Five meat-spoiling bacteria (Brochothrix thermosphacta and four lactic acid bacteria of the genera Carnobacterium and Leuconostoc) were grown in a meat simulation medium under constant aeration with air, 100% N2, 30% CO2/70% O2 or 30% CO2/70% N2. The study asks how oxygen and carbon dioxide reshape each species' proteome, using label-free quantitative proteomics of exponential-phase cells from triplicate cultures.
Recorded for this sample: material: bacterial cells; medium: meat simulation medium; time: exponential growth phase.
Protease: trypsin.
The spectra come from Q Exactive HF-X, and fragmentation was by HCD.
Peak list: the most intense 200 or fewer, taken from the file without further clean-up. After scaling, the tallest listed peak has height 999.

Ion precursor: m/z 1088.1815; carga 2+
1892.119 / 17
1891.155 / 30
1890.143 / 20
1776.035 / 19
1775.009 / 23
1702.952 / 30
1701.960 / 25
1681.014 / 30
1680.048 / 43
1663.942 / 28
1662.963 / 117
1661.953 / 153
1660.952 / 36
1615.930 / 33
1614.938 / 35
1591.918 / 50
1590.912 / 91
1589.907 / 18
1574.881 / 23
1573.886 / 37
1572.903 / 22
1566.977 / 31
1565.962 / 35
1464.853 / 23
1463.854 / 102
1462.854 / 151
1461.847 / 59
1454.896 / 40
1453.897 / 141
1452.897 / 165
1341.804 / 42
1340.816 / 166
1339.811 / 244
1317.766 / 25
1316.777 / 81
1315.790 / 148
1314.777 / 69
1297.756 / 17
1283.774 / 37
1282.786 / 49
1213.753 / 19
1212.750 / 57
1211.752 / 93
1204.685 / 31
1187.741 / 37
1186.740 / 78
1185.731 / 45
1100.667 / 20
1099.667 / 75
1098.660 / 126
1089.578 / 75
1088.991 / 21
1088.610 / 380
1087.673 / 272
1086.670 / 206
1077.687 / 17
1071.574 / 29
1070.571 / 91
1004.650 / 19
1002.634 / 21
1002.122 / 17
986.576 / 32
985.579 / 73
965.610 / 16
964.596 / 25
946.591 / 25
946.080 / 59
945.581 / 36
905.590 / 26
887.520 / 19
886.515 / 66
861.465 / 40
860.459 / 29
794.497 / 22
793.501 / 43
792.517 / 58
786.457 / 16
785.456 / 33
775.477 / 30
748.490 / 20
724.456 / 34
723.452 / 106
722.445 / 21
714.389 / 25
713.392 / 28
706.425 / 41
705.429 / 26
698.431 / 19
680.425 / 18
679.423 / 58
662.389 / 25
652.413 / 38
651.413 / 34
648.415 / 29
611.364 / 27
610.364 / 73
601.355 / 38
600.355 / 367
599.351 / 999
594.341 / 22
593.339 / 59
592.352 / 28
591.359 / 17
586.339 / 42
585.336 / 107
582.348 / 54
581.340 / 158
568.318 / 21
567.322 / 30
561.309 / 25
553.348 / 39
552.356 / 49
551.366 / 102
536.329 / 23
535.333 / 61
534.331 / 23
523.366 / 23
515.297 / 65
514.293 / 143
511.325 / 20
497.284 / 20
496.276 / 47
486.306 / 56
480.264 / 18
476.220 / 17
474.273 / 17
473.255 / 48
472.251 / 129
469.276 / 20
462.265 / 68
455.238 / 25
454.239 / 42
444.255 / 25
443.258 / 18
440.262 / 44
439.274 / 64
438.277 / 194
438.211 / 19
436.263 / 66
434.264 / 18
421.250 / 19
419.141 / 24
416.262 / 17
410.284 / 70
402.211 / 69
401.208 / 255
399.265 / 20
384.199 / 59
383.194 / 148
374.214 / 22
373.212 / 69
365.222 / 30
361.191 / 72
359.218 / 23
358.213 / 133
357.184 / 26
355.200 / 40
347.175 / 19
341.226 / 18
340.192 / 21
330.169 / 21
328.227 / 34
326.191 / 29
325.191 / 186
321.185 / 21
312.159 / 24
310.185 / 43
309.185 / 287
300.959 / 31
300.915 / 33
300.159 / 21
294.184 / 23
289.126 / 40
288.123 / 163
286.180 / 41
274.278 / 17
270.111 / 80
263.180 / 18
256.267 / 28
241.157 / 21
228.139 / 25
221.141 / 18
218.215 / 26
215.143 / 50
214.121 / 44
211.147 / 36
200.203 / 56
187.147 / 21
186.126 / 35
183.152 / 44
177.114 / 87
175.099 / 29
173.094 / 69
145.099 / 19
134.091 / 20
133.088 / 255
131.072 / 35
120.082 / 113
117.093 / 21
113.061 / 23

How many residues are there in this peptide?
The peptide has 21 residues.

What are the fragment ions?
358.213 y3+ | 472.251 y4+ | 585.336 y5+ | 698.431 y6+ | 785.456 y7+ | 886.515 y8+ | 985.579 y9+ | 1098.660 y10+ | 1211.752 y11+ | 1282.786 y12+ | 1339.811 y13+ | 1452.897 y14+ | 1565.962 y15+ | 1890.143 y18+ | 945.581 y18++ | 1002.122 y19++ | 173.094 b2+ | 286.180 b3+ | 610.364 b6+ | 723.452 b7+ | 964.596 b10+ | 1077.687 b11+ | 568.318 y5-NH3+ | 365.222 b4-H2O+ | 592.352 b6-H2O+ | 593.339 b6-NH3+ | 705.429 b7-H2O+ | 706.425 b7-NH3+ | 145.099 a2+ | 325.191 int PLN | 438.277 int IPLN | 551.366 int PLNIL | 326.191 int PLN M+1 | 359.218 y3+ M+1 | 473.255 y4+ M+1 | 586.339 y5+ M+1 | 594.341 b6-NH3+ M+1 | 611.364 b6+ M+1 | 724.456 b7+ M+1 | 786.457 y7+ M+1 | 887.520 y8+ M+1 | 946.080 y18++ M+1 | 986.576 y9+ M+1 | 1099.667 y10+ M+1 | 1100.667 y10+ M+2 | 1212.750 y11+ M+1 | 1213.753 y11+ M+2 | 1340.816 y13+ M+1 | 1453.897 y14+ M+1 | 1454.896 y14+ M+2 | 1566.977 y15+ M+1 | 1891.155 y18+ M+1

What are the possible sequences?
TAIPLNILGAIIVTSILNPNK, probability 0.90

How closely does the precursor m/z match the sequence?
Calculated m/z 1088.1592 implies an error of +20.5 ppm.

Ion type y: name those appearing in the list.
y3, y4, y5, y6, y7, y8, y9, y10, y11, y12, y13, y14, y15, y18 and y19.

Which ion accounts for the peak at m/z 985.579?
The ion at m/z 985.579 is y9+, corresponding to the last 9 residues (VTSILNPNK), charge 1+.

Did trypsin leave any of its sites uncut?
It has none.